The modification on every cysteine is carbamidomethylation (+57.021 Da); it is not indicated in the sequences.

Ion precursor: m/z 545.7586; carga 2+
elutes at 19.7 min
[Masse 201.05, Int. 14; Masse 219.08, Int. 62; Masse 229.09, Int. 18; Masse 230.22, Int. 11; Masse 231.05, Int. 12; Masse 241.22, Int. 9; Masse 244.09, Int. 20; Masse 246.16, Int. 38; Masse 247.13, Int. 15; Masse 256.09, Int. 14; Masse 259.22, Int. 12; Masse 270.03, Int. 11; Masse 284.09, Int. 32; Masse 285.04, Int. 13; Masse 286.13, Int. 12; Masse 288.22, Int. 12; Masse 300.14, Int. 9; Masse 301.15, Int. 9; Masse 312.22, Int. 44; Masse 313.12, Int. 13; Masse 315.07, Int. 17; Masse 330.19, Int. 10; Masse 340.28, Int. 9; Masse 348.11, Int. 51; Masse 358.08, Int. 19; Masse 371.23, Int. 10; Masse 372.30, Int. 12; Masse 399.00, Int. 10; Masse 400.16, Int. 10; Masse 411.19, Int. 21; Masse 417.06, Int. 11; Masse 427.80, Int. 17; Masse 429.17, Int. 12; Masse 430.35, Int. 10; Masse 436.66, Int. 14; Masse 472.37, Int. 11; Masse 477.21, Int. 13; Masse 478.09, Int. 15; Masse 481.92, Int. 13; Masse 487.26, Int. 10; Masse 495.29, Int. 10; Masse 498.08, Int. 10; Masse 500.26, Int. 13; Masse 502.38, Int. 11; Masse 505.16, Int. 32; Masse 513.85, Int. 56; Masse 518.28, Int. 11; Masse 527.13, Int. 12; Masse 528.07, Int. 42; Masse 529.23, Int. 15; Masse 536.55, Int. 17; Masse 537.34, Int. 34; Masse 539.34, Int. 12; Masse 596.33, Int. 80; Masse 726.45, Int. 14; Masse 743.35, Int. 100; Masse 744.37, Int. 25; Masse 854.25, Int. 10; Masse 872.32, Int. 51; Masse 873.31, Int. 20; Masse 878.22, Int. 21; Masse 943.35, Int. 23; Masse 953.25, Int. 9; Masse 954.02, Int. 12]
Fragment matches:
312.22 y(2)
411.19 y(3)
539.34 y(4)
596.33 y(5)
743.35 y(6)
372.30 y(6)++
872.32 y(7)
436.66 y(7)++
943.35 y(8)
472.37 y(8)++
219.08 b(2)
348.11 b(3)
495.29 b(4)
201.05 b(2)-H2O
477.21 b(4)-H2O
744.37 y(6) isotope
873.31 y(7) isotope
Rank 1: M(+15.99)AEFGQVHR
Chance of being right: 0.99
Modifications: oxidation on M1
Formula: C46H71N15O14S
Explained intensity: 43%
Bonds covered: 7 of 8
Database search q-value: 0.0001
From protein: Threonine--tRNA ligase 2 (thrZ, P18256)
Residues: 357-365
Protein's organism: Bacillus subtilis
Measured neutral mass: 1089.503 Da

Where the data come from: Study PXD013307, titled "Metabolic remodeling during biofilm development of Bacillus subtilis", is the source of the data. Derived from Bacillus subtilis subsp. subtilis NCIB 3610 = ATCC 6051 = DSM 10. Sample conditions: strain: NCIB 3610; material: pellicle biofilm cells; time: 32 h. Proteolysis was carried out with trypsin. Fragmentation was done with HCD. Expect fragment mass errors of up to 0.5 m/z.